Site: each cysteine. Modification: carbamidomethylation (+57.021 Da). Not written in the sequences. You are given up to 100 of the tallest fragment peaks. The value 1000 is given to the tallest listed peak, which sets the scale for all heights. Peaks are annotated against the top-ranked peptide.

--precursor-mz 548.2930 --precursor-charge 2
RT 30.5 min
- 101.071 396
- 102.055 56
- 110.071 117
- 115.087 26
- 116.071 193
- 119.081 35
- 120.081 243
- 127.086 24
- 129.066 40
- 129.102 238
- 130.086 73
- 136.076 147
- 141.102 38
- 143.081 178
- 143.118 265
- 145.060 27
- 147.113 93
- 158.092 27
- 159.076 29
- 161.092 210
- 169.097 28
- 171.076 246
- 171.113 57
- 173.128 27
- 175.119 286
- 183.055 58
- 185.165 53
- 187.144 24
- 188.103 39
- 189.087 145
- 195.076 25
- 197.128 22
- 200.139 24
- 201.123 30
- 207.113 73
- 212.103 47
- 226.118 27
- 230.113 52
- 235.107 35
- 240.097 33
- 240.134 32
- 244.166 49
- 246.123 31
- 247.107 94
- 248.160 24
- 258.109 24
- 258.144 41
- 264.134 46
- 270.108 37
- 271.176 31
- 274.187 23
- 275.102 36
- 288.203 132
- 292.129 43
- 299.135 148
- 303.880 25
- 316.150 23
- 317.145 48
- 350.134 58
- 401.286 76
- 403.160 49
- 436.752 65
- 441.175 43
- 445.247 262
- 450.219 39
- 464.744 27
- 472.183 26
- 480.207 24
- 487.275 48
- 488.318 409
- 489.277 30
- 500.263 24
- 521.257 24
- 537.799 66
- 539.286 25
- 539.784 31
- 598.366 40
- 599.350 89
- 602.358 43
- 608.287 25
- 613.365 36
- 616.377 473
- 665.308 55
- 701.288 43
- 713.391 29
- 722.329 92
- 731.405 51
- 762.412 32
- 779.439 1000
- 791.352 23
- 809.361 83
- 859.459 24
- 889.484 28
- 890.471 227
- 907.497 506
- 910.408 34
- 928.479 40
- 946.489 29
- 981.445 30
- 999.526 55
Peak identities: 175.119: y_1+, 288.203: y_2+, 401.286: y_3+, 488.318: y_4+, 616.377: y_5+, 779.439: y_6+, 907.497: y_7+, 189.087: b_2+, 317.145: b_3+, 480.207: b_4+, 158.092: y_1-NH3+, 271.176: y_2-NH3+, 598.366: y_5-H2O+, 599.350: y_5-NH3+, 762.412: y_6-NH3+, 889.484: y_7-H2O+, 890.471: y_7-NH3+, 445.247: y_7-H2O++, 171.076: b_2-H2O+, 299.135: b_3-H2O+, 791.352: b_7-NH3+, 161.092: a_2+, 539.286: p-H2O++, 539.784: p-NH3++, 173.128: SL-CO internal, 201.123: SL internal, 212.103: TQ-H2O internal, 230.113: TQ internal, 264.134: QY-CO internal, 292.129: QY internal, 101.071: imm(Q), 136.076: imm(Y)
Leading candidate: STQYQSLLR (prob. 0.99)
Modified residues: none
Calculated monoisotopic mass: 1094.5720 Da
Mass error: -0.5 ppm
Bond coverage: 7 of 8
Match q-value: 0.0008
Measured neutral mass: 1094.571 Da

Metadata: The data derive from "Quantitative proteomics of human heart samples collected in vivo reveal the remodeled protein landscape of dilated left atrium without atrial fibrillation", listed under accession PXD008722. Material from Homo sapiens was analysed. Experimental condition: material: right atrium biopsy; clinical group: mitral valve regurgitation; fraction: 2. Enzymatic digestion was performed using trypsin. Instrument = Q Exactive; fragmentation = HCD.